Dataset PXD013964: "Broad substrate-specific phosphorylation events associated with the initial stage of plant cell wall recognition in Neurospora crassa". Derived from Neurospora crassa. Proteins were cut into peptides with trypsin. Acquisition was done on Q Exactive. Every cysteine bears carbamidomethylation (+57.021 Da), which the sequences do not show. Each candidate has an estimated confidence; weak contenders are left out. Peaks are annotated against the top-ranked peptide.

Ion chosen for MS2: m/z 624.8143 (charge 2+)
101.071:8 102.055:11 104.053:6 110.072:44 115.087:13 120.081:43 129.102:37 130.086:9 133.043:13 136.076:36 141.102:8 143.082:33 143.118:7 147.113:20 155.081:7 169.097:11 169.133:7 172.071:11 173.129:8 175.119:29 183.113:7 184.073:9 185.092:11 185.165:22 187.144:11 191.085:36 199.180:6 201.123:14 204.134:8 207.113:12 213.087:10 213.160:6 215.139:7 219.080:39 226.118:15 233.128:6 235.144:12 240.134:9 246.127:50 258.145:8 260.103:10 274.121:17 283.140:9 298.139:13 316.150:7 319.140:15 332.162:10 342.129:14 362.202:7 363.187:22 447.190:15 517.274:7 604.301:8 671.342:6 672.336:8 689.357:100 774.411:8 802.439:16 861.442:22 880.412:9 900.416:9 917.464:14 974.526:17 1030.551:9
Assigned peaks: 175.119 is y1+ | 689.357 is y7+ | 802.439 is y8+ | 917.464 is y9+ | 1030.551 is y10+ | 219.080 is b2+ | 332.162 is b3+ | 447.190 is b4+ | 671.342 is y7-H2O+ | 672.336 is y7-NH3+ | 191.085 is a2+ | 240.134 is internal-PAA | 104.053 is Imm-M
Putative peptide: SMLDIPAATSSR 90%
PTMs: none | Elemental formula: C51H89N15O19S | Precursor mass error: -3.2 ppm | Matched intensity: 29% | From protein: Universal stress protein family domain-containing protein (NCU04807, V5IKM4) | Residues: 111-122 | Taxon: Neurospora crassa | Measured neutral mass: 1247.614 Da | Stretches of unproven order: S1-M2, P6-S11